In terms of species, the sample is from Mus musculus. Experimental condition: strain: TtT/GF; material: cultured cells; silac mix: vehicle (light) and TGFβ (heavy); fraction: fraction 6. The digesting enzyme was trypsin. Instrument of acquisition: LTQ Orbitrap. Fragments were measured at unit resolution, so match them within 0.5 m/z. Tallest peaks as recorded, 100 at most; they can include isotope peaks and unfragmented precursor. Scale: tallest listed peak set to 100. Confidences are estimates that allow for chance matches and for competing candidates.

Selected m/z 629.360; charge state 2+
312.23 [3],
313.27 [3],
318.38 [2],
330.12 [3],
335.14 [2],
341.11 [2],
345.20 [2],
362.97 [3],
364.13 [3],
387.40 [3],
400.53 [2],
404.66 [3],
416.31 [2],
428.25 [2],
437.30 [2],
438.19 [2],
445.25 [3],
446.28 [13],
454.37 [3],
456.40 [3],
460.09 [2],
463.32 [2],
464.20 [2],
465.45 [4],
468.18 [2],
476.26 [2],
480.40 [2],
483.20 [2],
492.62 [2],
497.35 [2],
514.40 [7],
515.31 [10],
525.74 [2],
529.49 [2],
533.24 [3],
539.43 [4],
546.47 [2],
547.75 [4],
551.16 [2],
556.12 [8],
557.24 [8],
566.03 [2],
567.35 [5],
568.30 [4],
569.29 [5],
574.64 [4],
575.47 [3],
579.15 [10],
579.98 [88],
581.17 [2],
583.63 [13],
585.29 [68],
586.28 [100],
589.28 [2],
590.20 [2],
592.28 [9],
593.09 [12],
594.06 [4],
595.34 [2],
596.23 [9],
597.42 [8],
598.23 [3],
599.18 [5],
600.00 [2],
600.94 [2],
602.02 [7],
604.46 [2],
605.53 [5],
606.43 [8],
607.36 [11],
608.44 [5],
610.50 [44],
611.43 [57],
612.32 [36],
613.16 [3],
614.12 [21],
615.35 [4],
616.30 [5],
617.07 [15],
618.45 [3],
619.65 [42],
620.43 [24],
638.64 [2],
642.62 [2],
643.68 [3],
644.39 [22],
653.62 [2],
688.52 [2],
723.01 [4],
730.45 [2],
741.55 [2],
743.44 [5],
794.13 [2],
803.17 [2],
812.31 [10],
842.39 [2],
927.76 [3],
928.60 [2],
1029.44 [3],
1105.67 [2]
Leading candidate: DLTGQVPTPPVK(+6.02)
P(correct): 0.85
Modified residues: a heavy SILAC label on K12; Elemental formula: C50[13C]6H94N14O18; Calculated monoisotopic mass: 1256.7072 Da; Share of listed intensity explained: 12%; Cleavages seen: 4 of 11; Protein's organism: Mus musculus; Observed mass: 1256.705 Da; Order not shown by the fragments: D1-T3, G4-Q5, P7-T8, P9-K12
Fragment matches: y4 at 446.28, y6 +PT at 644.39, y7 +V at 743.44, b3 +DLT at 330.12, b5 +GQ at 515.31, b6 +V at 614.12, b8 +PT at 812.31, y4-H2O at 428.25, b3-H2O at 312.23, b5-H2O at 497.35, b6-H2O at 596.23